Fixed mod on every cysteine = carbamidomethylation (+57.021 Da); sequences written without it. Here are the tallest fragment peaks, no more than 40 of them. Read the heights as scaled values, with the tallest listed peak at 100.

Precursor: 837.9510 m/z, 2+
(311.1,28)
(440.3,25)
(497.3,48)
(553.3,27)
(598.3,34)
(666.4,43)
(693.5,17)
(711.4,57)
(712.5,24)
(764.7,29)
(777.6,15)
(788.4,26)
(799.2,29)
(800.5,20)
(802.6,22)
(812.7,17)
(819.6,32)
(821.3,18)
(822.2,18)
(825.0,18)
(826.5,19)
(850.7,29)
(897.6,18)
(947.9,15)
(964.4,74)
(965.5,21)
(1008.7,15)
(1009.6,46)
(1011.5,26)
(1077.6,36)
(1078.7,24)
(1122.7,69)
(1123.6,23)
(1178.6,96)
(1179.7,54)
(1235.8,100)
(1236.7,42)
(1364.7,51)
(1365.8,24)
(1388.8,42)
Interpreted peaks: y2+ +YE = 311.1; y3+ +E = 440.3; y4+ +I = 553.3; y5+ +L = 666.4; y8+ +QGL = 964.4; y9+ +I = 1077.6; y10+ +T = 1178.6; y12+ +PI = 1388.8; b5+ = 497.3; b6+ +T = 598.3; b7+ +I = 711.4; b10+ +QGL = 1009.6; b11+ +L = 1122.7; b12+ +I = 1235.8; b13+ +E = 1364.7; b7-H2O+ = 693.5; b8-H2O+ = 821.3; b7+ isotope = 712.5; y8+ isotope = 965.5; y9+ isotope = 1078.7; b11+ isotope = 1123.6; y10+ isotope = 1179.7; b12+ isotope = 1236.7; b13+ isotope = 1365.8
Best match: GTQPITIQGLLIEYE
Chance of being right: 0.99
Mods: none | Chemical formula: C76H123N17O25 | Theoretical neutral mass: 1673.8876 Da | Bond coverage: 8 of 14 | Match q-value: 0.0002 | Order not shown by the fragments: G1-Q3, P4-I5, Q8-L10, Y14-E15

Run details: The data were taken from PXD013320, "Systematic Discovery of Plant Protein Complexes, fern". The sample was obtained from Ceratopteris richardii. Recorded for this sample: run type: fraction series; material: frond extract; extract: native extract, size exclusion chromatography. Enzyme: trypsin. Data were collected on Orbitrap Fusion. Fragment m/z values are accurate only to about 0.5.